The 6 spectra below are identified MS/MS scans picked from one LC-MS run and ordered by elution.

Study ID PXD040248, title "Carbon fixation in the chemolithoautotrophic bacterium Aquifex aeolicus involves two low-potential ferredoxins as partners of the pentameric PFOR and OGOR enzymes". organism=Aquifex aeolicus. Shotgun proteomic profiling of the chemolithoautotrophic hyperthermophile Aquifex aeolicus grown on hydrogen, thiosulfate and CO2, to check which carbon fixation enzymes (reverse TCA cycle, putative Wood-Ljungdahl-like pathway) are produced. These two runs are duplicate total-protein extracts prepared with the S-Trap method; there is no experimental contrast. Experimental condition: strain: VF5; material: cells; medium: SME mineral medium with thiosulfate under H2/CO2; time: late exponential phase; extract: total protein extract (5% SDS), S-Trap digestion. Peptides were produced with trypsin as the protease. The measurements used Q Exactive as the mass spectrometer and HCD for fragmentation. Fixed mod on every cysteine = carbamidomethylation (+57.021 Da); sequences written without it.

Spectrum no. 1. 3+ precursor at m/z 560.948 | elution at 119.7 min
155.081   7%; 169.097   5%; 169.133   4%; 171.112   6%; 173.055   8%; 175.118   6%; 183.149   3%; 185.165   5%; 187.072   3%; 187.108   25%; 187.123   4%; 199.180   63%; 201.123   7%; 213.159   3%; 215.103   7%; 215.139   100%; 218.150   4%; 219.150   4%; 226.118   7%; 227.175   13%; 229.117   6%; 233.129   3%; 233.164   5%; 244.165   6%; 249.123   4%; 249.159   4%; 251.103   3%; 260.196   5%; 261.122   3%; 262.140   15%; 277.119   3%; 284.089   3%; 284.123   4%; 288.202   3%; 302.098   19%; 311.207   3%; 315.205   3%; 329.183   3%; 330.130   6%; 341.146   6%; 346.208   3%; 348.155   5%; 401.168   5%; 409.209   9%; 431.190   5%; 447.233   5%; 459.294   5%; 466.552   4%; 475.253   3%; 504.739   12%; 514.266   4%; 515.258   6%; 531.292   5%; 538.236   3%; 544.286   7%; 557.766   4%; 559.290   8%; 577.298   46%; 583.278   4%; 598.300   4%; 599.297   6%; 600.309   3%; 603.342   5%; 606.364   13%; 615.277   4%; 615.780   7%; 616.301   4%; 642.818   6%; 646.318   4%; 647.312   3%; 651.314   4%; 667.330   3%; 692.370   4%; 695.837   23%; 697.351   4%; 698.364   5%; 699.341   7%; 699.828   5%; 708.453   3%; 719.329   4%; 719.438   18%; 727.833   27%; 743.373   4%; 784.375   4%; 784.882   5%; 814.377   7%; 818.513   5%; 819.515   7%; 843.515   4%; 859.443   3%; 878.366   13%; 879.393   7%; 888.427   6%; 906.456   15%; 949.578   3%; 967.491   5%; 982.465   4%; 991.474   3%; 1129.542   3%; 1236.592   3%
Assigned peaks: 199.180 is a2, 577.298 is y5, 727.833 is y13++, 695.837 is y13-CH4SO++, 262.140 is y2, 227.175 is b2, 409.209 is y3, 559.290 is y5-H2O, 226.118 is internal GPA, 341.146 is internal GPAD, 784.882 is y14++ iso1, 431.190 is internal DPAF, 967.491 is y8, 719.329 is y13-NH3++, 284.123 is internal PAD, 583.278 is y10-CH4SO++, 466.552 is y12+++, 615.277 is y10++, 784.375 is y14++, 557.766 is y9++, 538.236 is internal DM[Oxidation]FK, 1236.592 is y11-CH4SO
Leading candidate: LIGPADM[Oxidation]FKDPAFDK, probability 99%
Monoisotopic mass: 1679.8229 Da | Intensity explained: 33% | Residues whose order the peaks leave open: P4-A5, F8-D10, P11-A12, D14-K15

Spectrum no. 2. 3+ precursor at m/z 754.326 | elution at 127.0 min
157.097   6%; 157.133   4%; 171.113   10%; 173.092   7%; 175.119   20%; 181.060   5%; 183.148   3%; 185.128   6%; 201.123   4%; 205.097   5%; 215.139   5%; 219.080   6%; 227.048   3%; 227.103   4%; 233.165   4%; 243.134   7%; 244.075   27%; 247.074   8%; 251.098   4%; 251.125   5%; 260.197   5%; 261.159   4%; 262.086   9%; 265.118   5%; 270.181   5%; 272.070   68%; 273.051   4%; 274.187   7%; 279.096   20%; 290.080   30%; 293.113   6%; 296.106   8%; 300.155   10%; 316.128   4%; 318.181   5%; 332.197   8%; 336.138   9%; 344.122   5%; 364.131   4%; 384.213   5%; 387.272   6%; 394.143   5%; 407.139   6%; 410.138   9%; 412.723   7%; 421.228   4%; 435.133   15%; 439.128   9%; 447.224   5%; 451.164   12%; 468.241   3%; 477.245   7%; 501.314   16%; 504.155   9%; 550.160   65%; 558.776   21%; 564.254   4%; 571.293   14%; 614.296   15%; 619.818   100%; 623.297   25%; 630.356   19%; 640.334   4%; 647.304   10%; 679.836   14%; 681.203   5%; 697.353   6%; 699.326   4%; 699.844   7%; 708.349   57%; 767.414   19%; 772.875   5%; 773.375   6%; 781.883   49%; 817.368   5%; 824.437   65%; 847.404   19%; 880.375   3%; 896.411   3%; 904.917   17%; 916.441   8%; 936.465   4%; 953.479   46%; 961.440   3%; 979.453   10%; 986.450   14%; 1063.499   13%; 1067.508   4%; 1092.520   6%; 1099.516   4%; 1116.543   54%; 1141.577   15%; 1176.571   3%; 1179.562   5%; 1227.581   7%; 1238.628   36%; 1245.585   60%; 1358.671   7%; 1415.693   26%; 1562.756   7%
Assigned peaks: 272.070 is b2-H2O, 824.437 is y7, 550.160 is b4-H2O, 1245.585 is y10, 708.349 is y12++, 1116.543 is y9, 781.883 is y13++, 953.479 is y8, 290.080 is b2, 1415.693 is y12, 623.297 is y10++, 558.776 is y9++, 279.096 is internal YD, 175.119 is y1, 847.404 is y14++, 630.356 is y5, 767.414 is y6, 904.917 is y15++, 501.314 is y4, 435.133 is b3-H2O, 614.296 is y10-H2O++, 986.450 is y16++, 679.836 is y11++, 451.164 is internal DMFG, 171.113 is internal GI, 300.155 is internal GIE, 410.138 is internal YDM, 336.138 is internal MFG, 262.086 is a2, 439.128 is internal CYD, 247.074 is internal DM, 1227.581 is y10-H2O, 274.187 is y2, 243.134 is internal IE, 1562.756 is y13, 477.245 is y8++, 412.723 is y7++, 1358.671 is y11, 773.375 is y13-NH3++, 387.272 is y3, 219.080 is internal DM-CO, 293.113 is internal EY, 265.118 is internal EY-CO, 447.224 is internal FGIE, 318.181 is internal FGI, 205.097 is internal FG, 772.875 is y13-H2O++, 394.143 is internal DMF, 384.213 is y6++, 215.139 is internal IE-CO, 681.203 is b5-H2O, 1099.516 is y9-NH3, 896.411 is y15-NH3++, 468.241 is y8-H2O++
Leading candidate: ECYDMFGIEYEGHENLVR, probability 99%
Monoisotopic mass: 2259.9565 Da | Intensity explained: 70% | Residues whose order the peaks leave open: E1-C2

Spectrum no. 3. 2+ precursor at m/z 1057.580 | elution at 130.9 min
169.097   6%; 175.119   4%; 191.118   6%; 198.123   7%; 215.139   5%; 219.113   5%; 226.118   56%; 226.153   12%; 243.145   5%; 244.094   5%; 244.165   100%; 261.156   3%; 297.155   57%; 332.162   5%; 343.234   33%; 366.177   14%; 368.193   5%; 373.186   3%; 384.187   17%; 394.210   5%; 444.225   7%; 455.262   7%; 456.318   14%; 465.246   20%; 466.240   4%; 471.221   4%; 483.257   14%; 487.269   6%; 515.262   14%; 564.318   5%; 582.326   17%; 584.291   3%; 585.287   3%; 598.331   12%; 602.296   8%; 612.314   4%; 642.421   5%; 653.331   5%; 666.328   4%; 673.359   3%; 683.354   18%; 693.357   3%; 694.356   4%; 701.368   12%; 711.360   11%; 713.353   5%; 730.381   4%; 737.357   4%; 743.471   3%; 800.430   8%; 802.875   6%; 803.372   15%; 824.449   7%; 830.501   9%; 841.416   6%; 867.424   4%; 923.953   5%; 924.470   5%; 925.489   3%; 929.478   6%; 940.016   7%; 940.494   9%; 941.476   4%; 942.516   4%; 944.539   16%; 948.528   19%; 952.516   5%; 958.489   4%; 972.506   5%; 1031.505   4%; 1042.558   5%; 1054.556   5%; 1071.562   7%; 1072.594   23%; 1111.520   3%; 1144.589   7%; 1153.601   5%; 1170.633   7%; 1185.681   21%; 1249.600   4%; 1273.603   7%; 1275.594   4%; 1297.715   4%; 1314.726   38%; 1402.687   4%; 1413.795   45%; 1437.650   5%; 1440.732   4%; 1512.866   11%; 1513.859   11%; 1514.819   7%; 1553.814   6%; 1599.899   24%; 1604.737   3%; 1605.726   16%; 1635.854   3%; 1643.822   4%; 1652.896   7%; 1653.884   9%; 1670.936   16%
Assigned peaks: 244.165 is y2, 297.155 is internal PQA, 226.118 is internal PQ, 1413.795 is y13, 1314.726 is y12, 343.234 is y3, 1599.899 is y15, 1072.594 is y10, 1185.681 is y11, 948.528 is y18++, 683.354 is b7-H2O, 582.326 is internal PQASVV, 384.187 is internal PQAS, 1670.936 is y16, 944.539 is y9, 515.262 is b5, 483.257 is internal PQASV, 456.318 is y4, 701.368 is b7, 1513.859 is y14 iso1, 1512.866 is y14, 830.501 is y8, 602.296 is b6, 800.430 is b8, 198.123 is internal PQ-CO, 940.016 is y18-NH3++, 444.225 is b4, 487.269 is a5, 191.118 is a2, 929.478 is b9, 1042.558 is b10, 219.113 is b2, 642.421 is y6, 1153.601 is b11-NH3, 1297.715 is y12-NH3, 743.471 is y7, 584.291 is b6-H2O, 373.186 is internal FPQ
Leading candidate: AFPQASVVELQNSTSVIVPK, probability 99%
Monoisotopic mass: 2113.1419 Da | Intensity explained: 65% | Residues whose order the peaks leave open: A1-F2, P3-Q4, S15-V16, P19-K20

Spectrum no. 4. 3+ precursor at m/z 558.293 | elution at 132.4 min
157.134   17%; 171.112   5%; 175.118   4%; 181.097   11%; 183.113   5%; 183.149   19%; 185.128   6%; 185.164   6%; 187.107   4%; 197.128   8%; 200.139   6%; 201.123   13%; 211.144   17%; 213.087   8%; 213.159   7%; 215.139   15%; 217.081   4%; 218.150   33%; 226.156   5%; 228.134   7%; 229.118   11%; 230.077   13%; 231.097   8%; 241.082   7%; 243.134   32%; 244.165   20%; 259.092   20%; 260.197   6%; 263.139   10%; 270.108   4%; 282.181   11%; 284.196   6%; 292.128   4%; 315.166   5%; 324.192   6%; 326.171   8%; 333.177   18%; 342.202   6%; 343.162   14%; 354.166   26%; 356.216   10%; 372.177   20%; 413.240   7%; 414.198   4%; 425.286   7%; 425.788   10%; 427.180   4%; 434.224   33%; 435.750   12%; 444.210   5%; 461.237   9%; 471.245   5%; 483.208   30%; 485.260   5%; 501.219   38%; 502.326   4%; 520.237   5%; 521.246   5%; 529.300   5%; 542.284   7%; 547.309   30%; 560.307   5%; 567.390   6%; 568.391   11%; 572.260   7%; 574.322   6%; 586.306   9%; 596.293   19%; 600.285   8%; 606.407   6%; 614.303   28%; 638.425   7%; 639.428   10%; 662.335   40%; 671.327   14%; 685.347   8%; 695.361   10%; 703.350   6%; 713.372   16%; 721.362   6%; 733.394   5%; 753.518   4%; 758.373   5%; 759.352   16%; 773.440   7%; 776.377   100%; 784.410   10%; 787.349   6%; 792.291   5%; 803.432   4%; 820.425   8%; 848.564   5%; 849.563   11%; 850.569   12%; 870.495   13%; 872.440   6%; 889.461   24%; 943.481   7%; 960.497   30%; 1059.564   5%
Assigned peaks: 776.377 is y7, 662.335 is y6, 501.219 is b4, 434.224 is y4, 218.150 is y2, 243.134 is internal EI, 960.497 is y9, 483.208 is b4-H2O, 547.309 is y5, 614.303 is b5, 354.166 is b3-H2O, 889.461 is y8, 259.092 is b2, 372.177 is b3, 596.293 is b5-H2O, 333.177 is y3, 157.134 is internal AI-CO, 759.352 is y7-NH3, 713.372 is b6, 215.139 is internal LT, 343.162 is internal IND, 230.077 is internal ND, 201.123 is y2-NH3, 229.118 is internal DL, 695.361 is b6-H2O, 784.410 is b7, 356.216 is internal IEI, 586.306 is a5, 231.097 is a2, 197.128 is internal LT-H2O, 228.134 is internal IN, 241.082 is b2-H2O, 413.240 is internal EIVA, 943.481 is y9-NH3, 213.159 is internal IV, 185.128 is internal AI, 872.440 is y8-NH3, 200.139 is y2-H2O, 284.196 is internal IVA, 185.164 is internal IV-CO, 324.192 is internal EIV-H2O, 342.202 is internal EIV, 171.112 is internal VA, 485.260 is internal EIEI, 758.373 is y7-H2O, 1059.564 is y10, 529.300 is y5-H2O, 315.166 is y3-H2O, 444.210 is internal NDLT, 217.081 is internal TD, 414.198 is internal AIND
Leading candidate: EEIEIVAINDLTDAK, probability 99%
Monoisotopic mass: 1671.8567 Da | Intensity explained: 68% | Residues whose order the peaks leave open: A14-K15

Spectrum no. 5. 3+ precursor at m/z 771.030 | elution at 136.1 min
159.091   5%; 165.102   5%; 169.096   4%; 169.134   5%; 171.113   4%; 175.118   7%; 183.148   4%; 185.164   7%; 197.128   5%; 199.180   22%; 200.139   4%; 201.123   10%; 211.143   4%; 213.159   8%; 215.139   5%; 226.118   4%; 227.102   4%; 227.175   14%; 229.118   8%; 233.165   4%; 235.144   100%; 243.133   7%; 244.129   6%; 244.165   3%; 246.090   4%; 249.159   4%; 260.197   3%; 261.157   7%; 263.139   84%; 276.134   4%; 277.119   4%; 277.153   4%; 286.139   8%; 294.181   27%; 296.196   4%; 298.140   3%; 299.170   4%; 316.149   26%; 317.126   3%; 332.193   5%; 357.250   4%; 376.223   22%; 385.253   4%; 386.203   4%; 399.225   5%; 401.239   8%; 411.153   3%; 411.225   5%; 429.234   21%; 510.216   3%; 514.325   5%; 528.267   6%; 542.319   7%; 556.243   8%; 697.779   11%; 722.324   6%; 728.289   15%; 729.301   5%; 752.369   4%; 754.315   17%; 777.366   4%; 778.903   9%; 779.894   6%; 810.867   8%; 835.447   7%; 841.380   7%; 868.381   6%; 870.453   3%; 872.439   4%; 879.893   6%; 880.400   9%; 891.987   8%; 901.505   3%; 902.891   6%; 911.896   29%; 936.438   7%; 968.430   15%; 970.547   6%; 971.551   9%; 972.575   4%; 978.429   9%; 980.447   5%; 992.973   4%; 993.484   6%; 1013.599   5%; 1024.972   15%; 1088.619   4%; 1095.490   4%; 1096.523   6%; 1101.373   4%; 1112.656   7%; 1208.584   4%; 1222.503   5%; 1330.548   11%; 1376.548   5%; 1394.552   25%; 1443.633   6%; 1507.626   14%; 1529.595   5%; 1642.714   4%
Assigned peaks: 235.144 is a2, 263.139 is b2, 911.896 is y16++, 294.181 is y2, 316.149 is internal LSD, 1394.552 is y12, 199.180 is internal IL-CO, 376.223 is b3, 429.234 is internal ILSD, 754.315 is y13++, 728.289 is y6, 1024.972 is y18++, 968.430 is y17++, 227.175 is internal IL, 1507.626 is y13, 1330.548 is y12-CH4SO, 697.779 is y12++, 201.123 is internal LS, 880.400 is y16-CH4SO++ iso1, 978.429 is y8, 556.243 is y4, 229.118 is internal DI, 286.139 is internal LGD, 810.867 is y14++, 213.159 is internal VI, 185.164 is internal VI-CO, 841.380 is y7, 936.438 is y17-CH4SO++, 868.381 is y15++, 879.893 is y16-CH4SO++, 722.324 is y13-CH4SO++, 1443.633 is y13-CH4SO, 902.891 is y16-H2O++, 1222.503 is y10, 399.225 is internal DILG, 1376.548 is y12-H2O, 992.973 is y18-CH4SO++, 277.153 is y2-NH3, 171.113 is internal LG, 298.140 is internal LSD-H2O
Leading candidate: YVILSDILGDEDHLGDM[Oxidation]DFK, probability 99%
Monoisotopic mass: 2310.0726 Da | Intensity explained: 68% | Residues whose order the peaks leave open: Y1-V2, G9-D10, E11-D12, G15-D16, M17-D18, F19-K20

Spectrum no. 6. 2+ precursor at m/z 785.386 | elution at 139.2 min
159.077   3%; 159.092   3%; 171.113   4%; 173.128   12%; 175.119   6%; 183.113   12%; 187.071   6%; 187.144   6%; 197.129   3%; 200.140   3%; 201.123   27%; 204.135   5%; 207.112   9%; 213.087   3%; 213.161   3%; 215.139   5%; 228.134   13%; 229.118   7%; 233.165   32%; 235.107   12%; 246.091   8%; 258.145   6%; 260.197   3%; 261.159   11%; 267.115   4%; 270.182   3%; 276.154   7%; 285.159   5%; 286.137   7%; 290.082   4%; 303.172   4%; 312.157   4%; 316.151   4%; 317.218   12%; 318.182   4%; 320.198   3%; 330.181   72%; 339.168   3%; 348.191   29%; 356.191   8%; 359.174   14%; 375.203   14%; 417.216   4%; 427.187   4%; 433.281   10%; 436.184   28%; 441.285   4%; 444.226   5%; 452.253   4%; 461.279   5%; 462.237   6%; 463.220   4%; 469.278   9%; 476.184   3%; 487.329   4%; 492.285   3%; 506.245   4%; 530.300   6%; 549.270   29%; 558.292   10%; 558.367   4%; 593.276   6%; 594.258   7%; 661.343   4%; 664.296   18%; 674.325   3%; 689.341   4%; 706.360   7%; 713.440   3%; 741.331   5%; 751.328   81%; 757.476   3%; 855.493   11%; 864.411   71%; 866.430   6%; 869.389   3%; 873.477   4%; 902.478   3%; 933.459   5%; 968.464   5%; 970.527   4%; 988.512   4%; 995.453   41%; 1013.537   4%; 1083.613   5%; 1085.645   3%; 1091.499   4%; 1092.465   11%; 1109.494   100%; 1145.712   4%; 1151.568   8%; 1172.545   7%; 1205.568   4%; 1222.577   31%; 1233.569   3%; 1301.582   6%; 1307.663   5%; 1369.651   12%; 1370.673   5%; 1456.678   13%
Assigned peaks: 1109.494 is y9, 751.328 is y6, 330.181 is b3-H2O, 864.411 is y7, 995.453 is y8, 233.165 is internal FI-CO, 1222.577 is y10, 549.270 is y4, 348.191 is b3, 436.184 is y3, 201.123 is b2, 664.296 is y5, 375.203 is internal FIN, 359.174 is internal INM, 228.134 is internal IN, 1456.678 is y12, 1369.651 is y11, 183.113 is b2-H2O, 235.107 is internal SF, 173.128 is a2, 1092.465 is y9-NH3, 261.159 is internal FI, 433.281 is a4, 558.292 is b5-NH3, 207.112 is internal SF-CO, 246.091 is internal NM, 706.360 is b6, 229.118 is internal DL, 276.154 is y2, 258.145 is y2-H2O, 462.237 is internal SFIN, 461.279 is b4, 316.151 is internal ISD, 290.082 is internal CE, 506.245 is internal FINM, 200.140 is internal IN-CO, 320.198 is a3, 476.184 is internal SDLC
Leading candidate: ISFINMISDLCEK, probability 99%
Monoisotopic mass: 1568.7579 Da | Intensity explained: 73% | Residues whose order the peaks leave open: E12-K13